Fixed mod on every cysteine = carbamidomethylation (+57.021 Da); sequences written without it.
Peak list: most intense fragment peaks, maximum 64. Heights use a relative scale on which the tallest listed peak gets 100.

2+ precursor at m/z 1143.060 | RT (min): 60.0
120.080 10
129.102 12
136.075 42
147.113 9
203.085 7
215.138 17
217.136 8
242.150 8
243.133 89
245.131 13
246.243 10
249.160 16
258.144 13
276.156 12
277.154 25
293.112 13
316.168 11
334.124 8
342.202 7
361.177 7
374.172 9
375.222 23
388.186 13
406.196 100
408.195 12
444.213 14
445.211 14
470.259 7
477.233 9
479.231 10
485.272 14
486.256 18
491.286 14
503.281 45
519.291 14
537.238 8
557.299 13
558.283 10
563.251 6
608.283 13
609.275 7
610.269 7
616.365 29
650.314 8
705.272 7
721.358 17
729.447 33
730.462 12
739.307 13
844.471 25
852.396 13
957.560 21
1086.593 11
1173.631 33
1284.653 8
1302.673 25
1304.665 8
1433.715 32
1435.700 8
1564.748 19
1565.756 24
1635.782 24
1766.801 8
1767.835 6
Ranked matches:
* LEYLMAMMESEIDLLQVEK | 99%
Matched intensity: 80%; Backbone bonds with an ion: 16 of 18
Explained peaks:
- y1-18, 129.102
- imm Y, 136.075
- y1, 147.113
- int. MA, 203.085
- a2, 215.138
- int. LM-28, 217.136
- int. LQ, 242.150
- b2, 243.133
- int. LM, 245.131
- int. YL-28, 249.160
- y2-18, 258.144
- y2, 276.156
- int. YL, 277.154
- int. EY, 293.112
- int. LMA, 316.168
- int. MAM, 334.124
- int. IDL, 342.202
- y3, 375.222
- b3-18, 388.186
- b3, 406.196
- int. YLM, 408.195
- int. DLLQ, 470.259
- int. YLMA, 479.231
- y4-18, 485.272
- y4-17, 486.256
- y4, 503.281
- int. EYLM, 537.238
- y5, 616.365
- b5, 650.314
- b6, 721.358
- y6, 729.447
- y7, 844.471
- b7, 852.396
- y8, 957.560
- y9, 1086.593
- y10, 1173.631
- y11-18, 1284.653
- y11, 1302.673
- y12, 1433.715
- y13, 1564.748
- y13 isotope, 1565.756
- y14, 1635.782

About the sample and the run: The peptides come from proteins digested with trypsin. Measured on Q Exactive HF-X.